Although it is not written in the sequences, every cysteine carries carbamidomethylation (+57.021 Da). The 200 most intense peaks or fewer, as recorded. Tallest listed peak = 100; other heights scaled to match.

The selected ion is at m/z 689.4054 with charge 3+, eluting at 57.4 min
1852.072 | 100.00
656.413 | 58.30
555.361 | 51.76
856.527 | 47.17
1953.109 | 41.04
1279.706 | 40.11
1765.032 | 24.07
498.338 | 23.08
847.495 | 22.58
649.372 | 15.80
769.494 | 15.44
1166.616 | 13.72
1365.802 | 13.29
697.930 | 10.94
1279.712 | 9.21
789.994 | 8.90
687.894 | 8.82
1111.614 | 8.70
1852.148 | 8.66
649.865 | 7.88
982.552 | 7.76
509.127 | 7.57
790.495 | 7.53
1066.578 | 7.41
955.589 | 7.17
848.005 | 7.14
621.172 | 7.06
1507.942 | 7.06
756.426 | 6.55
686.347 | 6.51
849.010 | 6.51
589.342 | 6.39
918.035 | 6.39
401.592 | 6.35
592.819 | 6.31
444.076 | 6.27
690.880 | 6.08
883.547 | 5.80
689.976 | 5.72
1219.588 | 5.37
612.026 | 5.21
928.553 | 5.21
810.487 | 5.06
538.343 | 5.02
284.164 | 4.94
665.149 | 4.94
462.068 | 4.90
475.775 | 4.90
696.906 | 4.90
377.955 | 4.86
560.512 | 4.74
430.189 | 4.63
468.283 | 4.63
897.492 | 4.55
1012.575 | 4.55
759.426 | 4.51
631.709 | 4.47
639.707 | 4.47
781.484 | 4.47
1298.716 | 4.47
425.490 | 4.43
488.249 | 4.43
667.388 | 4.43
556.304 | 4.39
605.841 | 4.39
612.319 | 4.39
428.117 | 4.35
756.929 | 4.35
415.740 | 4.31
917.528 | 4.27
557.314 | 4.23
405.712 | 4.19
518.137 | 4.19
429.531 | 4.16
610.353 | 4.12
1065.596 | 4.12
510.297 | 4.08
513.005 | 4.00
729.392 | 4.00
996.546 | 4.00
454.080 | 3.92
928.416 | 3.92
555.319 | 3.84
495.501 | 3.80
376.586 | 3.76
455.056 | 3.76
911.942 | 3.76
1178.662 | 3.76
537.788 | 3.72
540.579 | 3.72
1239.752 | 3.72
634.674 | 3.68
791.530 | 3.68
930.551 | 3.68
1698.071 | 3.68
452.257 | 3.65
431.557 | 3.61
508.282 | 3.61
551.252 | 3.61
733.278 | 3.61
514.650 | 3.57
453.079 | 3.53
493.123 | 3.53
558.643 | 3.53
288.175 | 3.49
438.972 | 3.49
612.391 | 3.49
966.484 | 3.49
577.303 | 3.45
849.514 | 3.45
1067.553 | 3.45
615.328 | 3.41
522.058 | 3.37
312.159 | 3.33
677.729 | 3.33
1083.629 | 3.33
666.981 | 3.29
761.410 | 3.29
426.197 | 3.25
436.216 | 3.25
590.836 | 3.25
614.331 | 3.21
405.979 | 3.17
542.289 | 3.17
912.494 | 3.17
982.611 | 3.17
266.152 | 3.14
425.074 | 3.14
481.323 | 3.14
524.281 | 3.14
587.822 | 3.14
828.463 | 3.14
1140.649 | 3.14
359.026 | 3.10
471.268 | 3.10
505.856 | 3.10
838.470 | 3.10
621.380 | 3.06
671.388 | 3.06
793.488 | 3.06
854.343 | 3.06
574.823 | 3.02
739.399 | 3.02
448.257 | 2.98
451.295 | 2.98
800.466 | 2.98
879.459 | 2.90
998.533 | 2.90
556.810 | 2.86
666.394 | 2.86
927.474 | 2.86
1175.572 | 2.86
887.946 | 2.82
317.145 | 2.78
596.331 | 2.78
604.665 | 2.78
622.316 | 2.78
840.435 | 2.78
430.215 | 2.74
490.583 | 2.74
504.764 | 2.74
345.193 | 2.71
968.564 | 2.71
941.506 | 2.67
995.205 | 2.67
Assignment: LTSADALRPSVVSITGPLIR
Confidence in the match: firm
Modifications: none; Elemental formula: C91H160N26O28; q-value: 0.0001; From protein: Stalled ribosome sensor GCN1 (GCN1, Q92616); Protein positions: 2293-2312; Order taken from the database: P9-V11, P17-R20
Annotation: 284.164 b3-H2O; 498.338 y4; 538.343 y5-NH3; 555.361 y5; 556.304 b11^2; 556.810 b11^2 iso1; 605.841 b12^2; 649.372 b13^2; 656.413 y6; 696.906 b14-H2O^2; 697.930 y13^2; 756.426 b15^2; 756.929 b15^2 iso1; 769.494 y7; 781.484 y15-NH3^2; 789.994 y15^2; 790.495 y15^2 iso1; 800.466 a8; 828.463 b8; 847.495 y16^2; 856.527 y8; 917.528 y18-H2O^2; 918.035 y18-NH3^2; 955.589 y9; 968.564 y19-NH3^2; 1111.614 b11; 1279.706 b13-H2O; 1507.942 y14; 1765.032 y17; 1852.072 y18; 1953.109 y19

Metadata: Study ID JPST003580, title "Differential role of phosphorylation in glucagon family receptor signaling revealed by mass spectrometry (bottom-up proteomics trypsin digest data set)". The sample was sourced from Homo sapiens. Experimental condition: strain: FreeStyle 293-F; material: cells; treatment: glucagon (1-29); dose: 1 µM; time: 10 min. The peptides come from proteins digested with trypsin.